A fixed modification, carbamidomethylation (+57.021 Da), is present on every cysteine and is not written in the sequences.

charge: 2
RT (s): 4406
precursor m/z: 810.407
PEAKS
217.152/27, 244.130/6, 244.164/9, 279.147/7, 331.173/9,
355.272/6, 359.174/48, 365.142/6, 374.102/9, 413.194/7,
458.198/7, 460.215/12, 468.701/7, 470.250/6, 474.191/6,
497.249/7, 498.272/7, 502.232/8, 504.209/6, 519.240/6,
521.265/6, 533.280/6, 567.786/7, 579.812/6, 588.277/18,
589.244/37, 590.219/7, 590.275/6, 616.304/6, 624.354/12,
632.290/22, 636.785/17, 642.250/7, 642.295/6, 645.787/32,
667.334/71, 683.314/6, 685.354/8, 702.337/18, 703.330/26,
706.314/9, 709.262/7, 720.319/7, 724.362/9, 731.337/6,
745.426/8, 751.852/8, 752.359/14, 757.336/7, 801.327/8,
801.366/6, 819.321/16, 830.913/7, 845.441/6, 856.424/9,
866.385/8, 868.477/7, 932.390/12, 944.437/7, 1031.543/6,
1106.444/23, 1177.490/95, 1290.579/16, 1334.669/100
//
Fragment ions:
1177.490,b12+
359.174,b3+
217.152,y2+
1106.444,b11+
588.277,b6+
1290.579,b13+
460.215,b4+
331.173,a3+
642.295,b7-NH3+
Likeliest peptide: NMITGAAQM(+15.99)DGAILVV
How sure: 90%
Alternatives: none close
Mods: oxidation on M9
Theoretical neutral mass: 1618.8059 Da
Share of listed intensity explained: 27%
Cleavages seen: 7 of 15
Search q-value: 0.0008
Source protein: Elongation factor Tu (tufA, P0A6N3)
Protein positions: 91-106
Observed mass: 1618.799 Da

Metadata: The protease here was trypsin.